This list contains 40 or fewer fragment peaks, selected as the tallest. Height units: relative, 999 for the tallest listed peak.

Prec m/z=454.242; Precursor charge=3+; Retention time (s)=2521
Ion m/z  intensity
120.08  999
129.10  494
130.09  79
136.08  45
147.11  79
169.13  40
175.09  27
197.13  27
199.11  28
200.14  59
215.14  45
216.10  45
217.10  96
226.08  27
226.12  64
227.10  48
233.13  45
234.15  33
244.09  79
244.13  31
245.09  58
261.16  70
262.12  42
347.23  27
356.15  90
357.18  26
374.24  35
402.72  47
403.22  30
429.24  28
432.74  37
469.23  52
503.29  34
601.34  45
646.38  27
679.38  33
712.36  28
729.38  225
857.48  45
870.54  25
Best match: FNEIKPEELNK
Confidence: almost certain
Elemental formula: C61H97N15O20; Monoisotopic mass: 1359.7034 Da; Bonds covered: 6 of 10; Order not shown by the fragments: F1-N2, E3-I4, K5-E7
Identified fragments:
imm. F 120.08
y1-H2O 129.10
PEE internal 356.15
y1 147.11
NE internal 244.09
y1-NH3 130.09
y2 261.16
b2-NH3 245.09
PEEL internal 469.23
PE internal 227.10
y7 857.48
NE-CO internal 216.10
b2 262.12
y3 374.24
y4 503.29
y2-NH3 244.13
y7²⁺ 429.24
PE-CO internal 199.11
NE-H2O internal 226.08

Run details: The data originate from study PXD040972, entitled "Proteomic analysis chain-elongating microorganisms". A chain-elongating enrichment culture dominated by Clostridium kluyveri was grown in batch bioreactors with ethanol as the only substrate (or with added acetate or butyrate) to test whether the catabolic stoichiometry shifts, for example to direct ethanol-to-hexanoate conversion. Whole-cell shotgun proteomics compared biomass from the inoculum with samples taken at the start of later metabolic phases of the ethanol-only batch, each injected in technical replicate. Conditions of this sample: organism: Clostridium kluyveri-dominated enrichment culture; material: cell pellet; medium: mineral medium. The protease here was trypsin. The fragmentation method was HCD, and the measurements were made on Q Exactive.